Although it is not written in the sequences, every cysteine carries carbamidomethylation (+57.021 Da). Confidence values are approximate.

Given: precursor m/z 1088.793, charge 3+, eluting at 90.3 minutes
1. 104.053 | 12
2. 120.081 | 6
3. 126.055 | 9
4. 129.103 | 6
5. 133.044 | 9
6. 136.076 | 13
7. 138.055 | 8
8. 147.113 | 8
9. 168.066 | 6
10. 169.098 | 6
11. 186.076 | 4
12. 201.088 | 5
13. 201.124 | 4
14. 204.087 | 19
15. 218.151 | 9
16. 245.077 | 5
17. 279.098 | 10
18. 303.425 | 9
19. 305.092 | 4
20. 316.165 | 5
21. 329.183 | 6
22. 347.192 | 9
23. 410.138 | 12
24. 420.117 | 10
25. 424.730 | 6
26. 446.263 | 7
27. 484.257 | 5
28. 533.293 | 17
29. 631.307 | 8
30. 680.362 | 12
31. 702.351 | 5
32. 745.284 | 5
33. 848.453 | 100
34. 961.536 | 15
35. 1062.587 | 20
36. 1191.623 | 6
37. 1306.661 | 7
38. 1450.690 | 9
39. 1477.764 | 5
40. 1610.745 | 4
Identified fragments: y1 +K = 147.11; y2 +A = 218.15; y3 +E = 347.19; y4 +V = 446.26; y5 +S = 533.29; y6 +F = 680.36; y8 +PA = 848.45; y8^2 = 424.73; y9 +L = 961.54; y10 +T = 1062.59; y11 +E = 1191.62; y12 +D = 1306.66; y14 +GS = 1450.69; y15 +C = 1610.75; b2 +YD = 279.10; b3 +M = 410.14; y1-H2O = 129.10; y2-NH3 = 201.12; y3-H2O = 329.18; internal PA = 169.10; internal AE = 201.09; internal DE = 245.08; internal CGS = 305.09; internal PAF = 316.17; internal CGSD = 420.12; internal PAFSVE = 631.31; imm(M) = 104.05; imm(F) = 120.08; imm(C(cam)) = 133.04; imm(Y) = 136.08
Candidate: YDMMGTCSYTMAELCGSDETLPAFSVEAK
Reliability: confident, 99%
Lower-ranked matches: -
Mods: only the fixed ones
Molecular formula: C137H210N32O50S5
Calculated monoisotopic mass: 3263.3477 Da
Share of listed intensity explained: 82%
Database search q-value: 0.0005
Organism: Mus musculus

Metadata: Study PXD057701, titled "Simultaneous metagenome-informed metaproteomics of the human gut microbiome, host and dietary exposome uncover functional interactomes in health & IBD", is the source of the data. The study covers Homo sapiens and Mus musculus. Cleaved with trypsin. Method used for fragmentation: HCD.